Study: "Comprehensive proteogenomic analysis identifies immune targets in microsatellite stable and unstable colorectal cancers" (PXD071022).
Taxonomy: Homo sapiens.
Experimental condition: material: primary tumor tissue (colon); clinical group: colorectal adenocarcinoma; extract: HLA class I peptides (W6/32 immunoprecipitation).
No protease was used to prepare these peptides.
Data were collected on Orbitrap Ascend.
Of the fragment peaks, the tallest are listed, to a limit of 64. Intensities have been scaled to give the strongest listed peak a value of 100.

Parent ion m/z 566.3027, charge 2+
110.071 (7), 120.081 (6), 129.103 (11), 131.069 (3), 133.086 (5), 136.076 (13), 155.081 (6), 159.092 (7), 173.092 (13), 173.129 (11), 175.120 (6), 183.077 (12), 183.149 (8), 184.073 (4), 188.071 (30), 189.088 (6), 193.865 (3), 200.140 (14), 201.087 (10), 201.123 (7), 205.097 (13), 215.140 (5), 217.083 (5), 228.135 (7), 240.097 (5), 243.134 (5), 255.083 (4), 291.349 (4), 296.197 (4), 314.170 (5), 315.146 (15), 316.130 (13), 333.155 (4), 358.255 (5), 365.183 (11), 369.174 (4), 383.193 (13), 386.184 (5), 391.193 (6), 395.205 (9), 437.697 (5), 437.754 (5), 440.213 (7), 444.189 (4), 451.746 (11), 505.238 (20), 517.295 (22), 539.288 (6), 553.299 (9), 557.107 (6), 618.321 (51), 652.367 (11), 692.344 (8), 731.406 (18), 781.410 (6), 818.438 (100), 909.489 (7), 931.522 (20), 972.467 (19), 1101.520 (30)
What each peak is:
mz,ion
173.092,a2
175.120,y1
183.077,b2-18
201.087,b2
314.170,b3
383.193,b4-18
391.193,y3
505.238,y4
618.321,y5
731.406,y6
818.438,y7
931.522,y8
Candidate peptides: {"EAISLLNSER": 0.99}
Mods: none
Chemical formula: C47H82N14O18
Precursor mass error: -2.0 ppm
Share of listed intensity explained: 40%
Cleavages seen: 7 of 9
Protein match: Microtubule-actin cross-linking factor 1, isoforms 6/7 (MACF1, O94854)
Position in protein: 1889-1898
Measured neutral mass: 1130.591 Da